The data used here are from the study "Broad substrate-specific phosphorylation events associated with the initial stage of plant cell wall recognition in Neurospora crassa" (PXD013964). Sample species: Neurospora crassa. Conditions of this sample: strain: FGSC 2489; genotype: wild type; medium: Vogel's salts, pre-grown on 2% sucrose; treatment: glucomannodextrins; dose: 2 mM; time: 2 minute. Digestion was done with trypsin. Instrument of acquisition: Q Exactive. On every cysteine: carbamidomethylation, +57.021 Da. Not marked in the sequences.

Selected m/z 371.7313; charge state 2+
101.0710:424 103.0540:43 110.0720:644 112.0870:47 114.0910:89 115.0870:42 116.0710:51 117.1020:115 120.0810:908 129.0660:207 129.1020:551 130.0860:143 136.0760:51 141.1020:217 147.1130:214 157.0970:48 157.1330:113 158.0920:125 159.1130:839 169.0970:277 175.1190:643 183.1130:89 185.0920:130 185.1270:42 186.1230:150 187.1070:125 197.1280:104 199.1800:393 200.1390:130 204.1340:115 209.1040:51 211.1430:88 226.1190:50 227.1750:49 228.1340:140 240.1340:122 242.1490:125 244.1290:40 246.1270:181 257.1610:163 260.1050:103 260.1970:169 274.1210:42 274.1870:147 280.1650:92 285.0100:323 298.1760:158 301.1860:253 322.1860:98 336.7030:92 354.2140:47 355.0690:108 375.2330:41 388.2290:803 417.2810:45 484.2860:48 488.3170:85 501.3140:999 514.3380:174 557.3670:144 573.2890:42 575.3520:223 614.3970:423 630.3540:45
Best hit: GALINVR
Assignment confidence: 0.98
Other possibilities: none
Calculated monoisotopic mass: 741.4497 Da
Intensity explained: 33%
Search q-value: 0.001
Taxon: Neurospora crassa
Observed mass: 741.448 Da
Order taken from the database: G1-A2
Annotation:
m/z 101.07: a2+
m/z 112.09: imm(R-NH3)
m/z 129.07: b2+
m/z 158.09: y1-NH3+
m/z 175.12: y1+
m/z 242.15: b3+
m/z 257.16: y2-NH3+
m/z 274.19: y2+
m/z 388.23: y3+
m/z 484.29: y4-NH3+
m/z 501.31: y4+
m/z 614.40: y5+